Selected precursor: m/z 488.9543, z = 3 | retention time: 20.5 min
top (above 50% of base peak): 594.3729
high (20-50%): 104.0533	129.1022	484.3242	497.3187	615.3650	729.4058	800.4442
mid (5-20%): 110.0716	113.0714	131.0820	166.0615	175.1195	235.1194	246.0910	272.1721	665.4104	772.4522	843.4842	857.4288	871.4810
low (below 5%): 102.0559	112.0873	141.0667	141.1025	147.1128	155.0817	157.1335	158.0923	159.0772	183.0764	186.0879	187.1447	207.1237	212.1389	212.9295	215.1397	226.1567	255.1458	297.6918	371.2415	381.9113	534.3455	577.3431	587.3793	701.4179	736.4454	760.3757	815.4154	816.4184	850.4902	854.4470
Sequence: RTLLMNAAPPKPR
Reliability: confident
Calculated monoisotopic mass: 1463.8395 Da | Precursor mass error: +1.1 ppm | Explained intensity: 76% | Bonds covered: 9 of 12 | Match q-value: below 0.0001 | Residues the ladder does not order: R1-L3, P10-K11
Identified fragments: 175.1195 is y1; 272.1721 is y2; 497.3187 is y4; 594.3729 is y5; 297.6918 is y5(2+); 665.4104 is y6; 736.4454 is y7; 850.4902 is y8; 371.2415 is b3; 484.3242 is b4; 615.3650 is b5; 729.4058 is b6; 800.4442 is b7; 871.4810 is b8; 158.0923 is y1-NH3; 255.1458 is y2-NH3; 577.3431 is y5-NH3; 854.4470 is b8-NH3; 701.4179 is a6; 772.4522 is a7; 843.4842 is a8; 186.0879 is int. NA; 187.1447 is int. TL-CO; 215.1397 is int. TL; 226.1567 is int. PK; 246.0910 is int. MN; 104.0533 is imm(M); 112.0873 is imm(R-NH3)

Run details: Sample: Microbacterium sp. Digested with trypsin. Acquisition instrument: Q Exactive HF.